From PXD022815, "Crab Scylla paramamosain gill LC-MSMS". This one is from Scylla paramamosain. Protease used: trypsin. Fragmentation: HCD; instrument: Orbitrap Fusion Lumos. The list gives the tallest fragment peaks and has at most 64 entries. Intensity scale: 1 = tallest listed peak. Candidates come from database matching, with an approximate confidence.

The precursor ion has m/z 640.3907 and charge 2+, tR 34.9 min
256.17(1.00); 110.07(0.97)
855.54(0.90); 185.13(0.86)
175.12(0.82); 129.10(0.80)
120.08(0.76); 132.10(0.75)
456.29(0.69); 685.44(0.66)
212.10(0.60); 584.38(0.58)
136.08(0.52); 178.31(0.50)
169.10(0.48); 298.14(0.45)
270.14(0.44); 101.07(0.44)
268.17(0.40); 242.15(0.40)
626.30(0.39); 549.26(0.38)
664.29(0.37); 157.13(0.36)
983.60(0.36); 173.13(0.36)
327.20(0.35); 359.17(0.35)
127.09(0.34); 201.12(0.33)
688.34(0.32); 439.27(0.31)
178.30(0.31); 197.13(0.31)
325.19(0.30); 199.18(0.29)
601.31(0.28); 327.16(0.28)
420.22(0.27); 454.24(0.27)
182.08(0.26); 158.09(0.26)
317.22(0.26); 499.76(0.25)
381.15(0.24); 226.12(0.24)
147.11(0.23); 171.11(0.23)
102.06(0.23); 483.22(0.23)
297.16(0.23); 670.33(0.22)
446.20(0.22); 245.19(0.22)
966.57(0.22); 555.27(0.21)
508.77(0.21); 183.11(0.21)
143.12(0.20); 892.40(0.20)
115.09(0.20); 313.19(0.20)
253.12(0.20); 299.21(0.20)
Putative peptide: ALAAVAAGAPAVGIK, 70% or other, 30%
Peaks accounted for: 129.10 (y1-H2O+), 147.11 (y1+), 157.13 (a2+), 185.13 (b2+), 256.17 (b3+), 299.21 (y3-H2O+), 317.22 (y3+), 327.20 (b4+), 584.38 (y6+)